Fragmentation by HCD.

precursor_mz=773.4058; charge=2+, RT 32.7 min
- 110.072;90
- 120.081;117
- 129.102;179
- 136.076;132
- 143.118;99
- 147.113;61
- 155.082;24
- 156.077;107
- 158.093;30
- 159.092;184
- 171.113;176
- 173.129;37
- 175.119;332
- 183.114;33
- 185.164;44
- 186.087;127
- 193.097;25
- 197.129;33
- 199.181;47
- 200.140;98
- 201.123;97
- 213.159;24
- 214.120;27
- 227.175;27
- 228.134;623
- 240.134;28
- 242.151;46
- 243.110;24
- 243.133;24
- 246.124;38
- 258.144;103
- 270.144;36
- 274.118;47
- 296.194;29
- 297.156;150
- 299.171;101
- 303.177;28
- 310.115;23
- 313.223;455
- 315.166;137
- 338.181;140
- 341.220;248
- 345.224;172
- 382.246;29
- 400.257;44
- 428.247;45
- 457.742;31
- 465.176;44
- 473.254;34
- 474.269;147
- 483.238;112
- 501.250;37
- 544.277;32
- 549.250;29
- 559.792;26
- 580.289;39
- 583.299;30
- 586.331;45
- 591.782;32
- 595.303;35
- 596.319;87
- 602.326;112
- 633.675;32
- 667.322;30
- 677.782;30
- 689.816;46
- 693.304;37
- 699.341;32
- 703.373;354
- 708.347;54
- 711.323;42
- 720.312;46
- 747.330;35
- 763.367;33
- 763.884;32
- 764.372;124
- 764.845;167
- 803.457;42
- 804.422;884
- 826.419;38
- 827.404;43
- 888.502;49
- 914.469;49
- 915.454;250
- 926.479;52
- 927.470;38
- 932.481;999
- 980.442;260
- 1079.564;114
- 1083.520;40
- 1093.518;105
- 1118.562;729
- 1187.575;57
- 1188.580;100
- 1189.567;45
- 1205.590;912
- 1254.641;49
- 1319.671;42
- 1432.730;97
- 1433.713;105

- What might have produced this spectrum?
  IGGLSWQTTQEGLR (firm)

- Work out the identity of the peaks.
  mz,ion
175.12,y1 +R
345.22,y3 +GL
474.27,y4 +E
602.33,y5 +Q
703.37,y6 +T
804.42,y7 +T
932.48,y8 +Q
1118.56,y9 +W
1205.59,y10 +S
1432.73,y13 +GGL
171.11,b2 +IG
228.13,b3 +G
341.22,b4 +L
428.25,b5 +S
158.09,y1-NH3
914.47,y8-H2O
915.45,y8-NH3
457.74,y8-H2O++
1187.58,y10-H2O
708.35,y13-NH3++
596.32,b6-H2O
826.42,b8-NH3
926.48,b9-H2O
143.12,a2
200.14,a3
313.22,a4
400.26,a5
173.13,int(LS-CO)
183.11,int(LS-H2O)
201.12,int(LS)
240.13,int(GLS-H2O)
246.12,int(SW-CO)
258.14,int(GLS)
274.12,int(SW)
315.17,int(GGLS)
159.09,immonium W

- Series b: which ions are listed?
  b2, b3, b4 and b5.